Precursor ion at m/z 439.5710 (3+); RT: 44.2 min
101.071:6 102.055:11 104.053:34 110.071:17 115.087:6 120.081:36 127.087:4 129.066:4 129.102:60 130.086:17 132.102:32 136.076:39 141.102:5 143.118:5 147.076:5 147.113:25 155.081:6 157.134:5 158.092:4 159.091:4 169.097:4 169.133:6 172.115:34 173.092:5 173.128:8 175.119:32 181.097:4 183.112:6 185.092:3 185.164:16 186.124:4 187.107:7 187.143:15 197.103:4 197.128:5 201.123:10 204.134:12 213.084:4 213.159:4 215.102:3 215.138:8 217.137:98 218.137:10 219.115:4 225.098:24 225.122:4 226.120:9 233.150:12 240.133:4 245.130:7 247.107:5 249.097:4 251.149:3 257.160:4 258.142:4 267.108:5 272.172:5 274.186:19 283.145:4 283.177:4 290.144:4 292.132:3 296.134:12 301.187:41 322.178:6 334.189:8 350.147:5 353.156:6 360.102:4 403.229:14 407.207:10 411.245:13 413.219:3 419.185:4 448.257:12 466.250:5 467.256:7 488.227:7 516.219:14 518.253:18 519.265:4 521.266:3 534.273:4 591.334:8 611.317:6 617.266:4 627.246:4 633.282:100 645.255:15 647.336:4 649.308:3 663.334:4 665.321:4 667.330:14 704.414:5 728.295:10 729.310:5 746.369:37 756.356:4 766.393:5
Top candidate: KFKNSTYFPGK (almost certain)
Modifications: none
Elemental formula: C63H93N15O16
Monoisotopic mass: 1315.6925 Da
Error: -1.0 ppm
Backbone bonds with an ion: 6 of 10
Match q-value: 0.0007
Protein match: Band 3 anion transport protein (Slc4a1, P04919)
Protein positions: 608-618
Explained peaks:
imm. F 120.081
y_1-H2O 129.102
y_1-NH3 130.086
imm. Y 136.076
y_1 147.113
y_2-H2O 186.124
y_2-NH3 187.107
y_2 204.134
y_3-H2O 283.177
y_3 301.187
y_4 448.257
y_9++ 521.266
y_5 611.317

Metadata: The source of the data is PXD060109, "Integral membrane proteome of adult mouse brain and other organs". Sample species: Mus musculus. The sample: genotype: wild type; material: lung; extract: integral membrane fraction (carbonate-extracted); time: adult. The protein sample was treated with trypsin for digestion.